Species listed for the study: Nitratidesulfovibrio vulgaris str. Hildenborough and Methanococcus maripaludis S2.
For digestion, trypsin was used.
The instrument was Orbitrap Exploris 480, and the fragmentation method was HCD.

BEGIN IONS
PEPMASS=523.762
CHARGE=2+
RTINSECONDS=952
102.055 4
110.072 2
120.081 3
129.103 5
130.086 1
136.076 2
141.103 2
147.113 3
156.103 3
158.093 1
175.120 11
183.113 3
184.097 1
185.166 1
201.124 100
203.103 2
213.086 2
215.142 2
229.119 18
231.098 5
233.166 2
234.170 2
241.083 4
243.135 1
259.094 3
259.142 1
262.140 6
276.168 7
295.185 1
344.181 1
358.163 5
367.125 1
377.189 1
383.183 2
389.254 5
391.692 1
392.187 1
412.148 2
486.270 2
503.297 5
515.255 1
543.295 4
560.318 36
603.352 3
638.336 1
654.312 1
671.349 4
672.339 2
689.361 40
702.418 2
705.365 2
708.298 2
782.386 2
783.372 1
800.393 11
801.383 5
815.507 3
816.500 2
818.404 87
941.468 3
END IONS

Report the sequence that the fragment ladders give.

The precursor ion (m/z 523.762, charge 2+) has a neutral mass of 1045.509 Da.

y ions, from the C-terminus, starting at water plus a proton (19.018):
y1 175.120: +156.102 = R
y2 276.168: +101.048 = T
y3 389.254: +113.086 = L/I
y4 503.297: +114.043 = N
y5 560.318: +57.021 = G
y6 689.361: +129.043 = E
y7 818.404: +129.043 = E
MH+ - last y ion: 228.11 = maybe D + L/I, or E + V, or M + P; order not shown

The b series goes from the N-terminus, and its starting value is a proton (1.007):
b2 229.119: +228.112 = maybe D + L/I, or E + V, or M + P; order not shown
b3 358.163: +129.044 = E

What the steps support is [gap 228.112]EEGNLTR; they leave the rest open. L = Leu or Ile.

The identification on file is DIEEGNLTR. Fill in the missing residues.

228.112 Da is DI, whose residues add up to 228.111.
Total: 1045.504 Da calculated, 1045.509 Da from the precursor.

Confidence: almost certain
Identified fragments: 102.055 -> E immonium | 158.093 -> y1-NH3 | 175.120 -> y1 | 201.124 -> a2 | 215.142 -> internal LT | 229.119 -> b2 | 231.098 -> internal EE-CO | 241.083 -> internal EE-H2O | 243.135 -> internal IE | 259.094 -> internal EE | 259.142 -> y2-NH3 | 276.168 -> y2 | 358.163 -> b3 | 389.254 -> y3 | 486.270 -> y4-NH3 | 503.297 -> y4 | 543.295 -> y5-NH3 | 560.318 -> y5 | 671.349 -> y6-H2O | 672.339 -> y6-NH3 | 689.361 -> y6 | 800.393 -> y7-H2O | 801.383 -> y7-NH3 | 818.404 -> y7